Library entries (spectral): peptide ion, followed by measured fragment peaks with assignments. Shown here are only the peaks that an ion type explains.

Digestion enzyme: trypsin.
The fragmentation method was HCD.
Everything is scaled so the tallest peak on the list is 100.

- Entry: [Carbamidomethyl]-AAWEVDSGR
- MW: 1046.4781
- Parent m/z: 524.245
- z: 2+
Peak m/z	rel_int	Ion
101.071	100.0	a1
172.108	99.3	a2
848.388	52.0	y7
200.102	39.3	b2
159.091	31.4	imm(W)
319.172	28.6	y3
662.308	27.8	y6
175.119	21.2	y1
533.266	21.1	y5
84.045	13.2	imm(E-H2O)
434.198	11.7	y4
919.426	10.6	y8
102.055	10.1	imm(E)
316.129	7.2	internal WE
Certainty: 85%